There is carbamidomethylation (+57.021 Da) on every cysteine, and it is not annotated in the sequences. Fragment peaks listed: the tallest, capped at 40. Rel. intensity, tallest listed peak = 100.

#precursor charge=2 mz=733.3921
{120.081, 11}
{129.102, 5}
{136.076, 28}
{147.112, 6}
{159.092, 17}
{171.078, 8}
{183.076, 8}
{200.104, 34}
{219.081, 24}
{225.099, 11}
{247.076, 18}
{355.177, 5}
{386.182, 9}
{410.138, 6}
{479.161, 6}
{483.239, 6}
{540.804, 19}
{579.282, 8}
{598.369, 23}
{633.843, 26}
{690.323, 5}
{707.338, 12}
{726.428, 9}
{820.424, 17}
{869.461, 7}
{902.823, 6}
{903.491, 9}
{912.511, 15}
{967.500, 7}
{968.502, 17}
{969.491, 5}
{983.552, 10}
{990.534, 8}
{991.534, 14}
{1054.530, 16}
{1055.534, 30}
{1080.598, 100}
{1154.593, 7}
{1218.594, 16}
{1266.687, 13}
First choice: AQWPAWQPLNVR
Est. probability: 99%
Modified residues: none
Share of listed intensity explained: 49%
Backbone bonds with an ion: 6 of 11
Annotated peaks: y9 (1080.598); b2 (200.104); y10++ (633.843); y5 (598.369); y9++ (540.804); imm(W) (159.092); y7 (912.511); y10 (1266.687); y8 (983.552); b3 (386.182); y6 (726.428); b2-NH3 (183.076); b4 (483.239); int. WPA (355.177)

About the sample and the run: Digested with trypsin. Spectra were acquired by HCD fragmentation; the instrument was Orbitrap Fusion Lumos.